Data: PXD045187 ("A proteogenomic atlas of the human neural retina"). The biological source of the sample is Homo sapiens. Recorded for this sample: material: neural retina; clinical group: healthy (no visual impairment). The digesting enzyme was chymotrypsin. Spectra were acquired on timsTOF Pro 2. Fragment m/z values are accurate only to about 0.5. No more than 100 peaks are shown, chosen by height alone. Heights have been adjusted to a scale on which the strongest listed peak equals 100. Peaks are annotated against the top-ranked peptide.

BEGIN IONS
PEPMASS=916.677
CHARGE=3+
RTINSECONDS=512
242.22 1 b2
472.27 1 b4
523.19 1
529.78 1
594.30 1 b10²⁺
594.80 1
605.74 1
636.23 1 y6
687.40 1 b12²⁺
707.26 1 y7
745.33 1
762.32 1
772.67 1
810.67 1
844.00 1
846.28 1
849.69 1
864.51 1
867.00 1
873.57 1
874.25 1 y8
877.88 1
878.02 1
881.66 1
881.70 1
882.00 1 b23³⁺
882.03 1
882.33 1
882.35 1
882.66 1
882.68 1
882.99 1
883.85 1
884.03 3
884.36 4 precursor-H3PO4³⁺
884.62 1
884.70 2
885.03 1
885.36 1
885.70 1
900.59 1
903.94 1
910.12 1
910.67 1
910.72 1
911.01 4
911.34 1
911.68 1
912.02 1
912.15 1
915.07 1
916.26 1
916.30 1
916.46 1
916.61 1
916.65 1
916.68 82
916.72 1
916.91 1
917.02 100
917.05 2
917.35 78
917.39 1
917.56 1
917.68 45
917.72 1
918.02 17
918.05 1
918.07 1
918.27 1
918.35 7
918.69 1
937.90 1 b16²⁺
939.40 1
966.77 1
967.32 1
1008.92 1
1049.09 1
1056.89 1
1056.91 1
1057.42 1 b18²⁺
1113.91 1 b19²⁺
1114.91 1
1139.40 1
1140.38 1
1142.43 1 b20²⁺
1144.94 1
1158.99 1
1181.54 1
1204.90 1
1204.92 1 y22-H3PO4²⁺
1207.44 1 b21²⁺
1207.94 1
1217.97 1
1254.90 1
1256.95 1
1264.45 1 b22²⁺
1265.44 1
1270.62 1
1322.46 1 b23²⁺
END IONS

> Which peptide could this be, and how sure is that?
IKDDEKEAEEGEDDRDS[Phospho]ANGEDDS
P(correct): 0.90

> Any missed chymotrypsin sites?
No.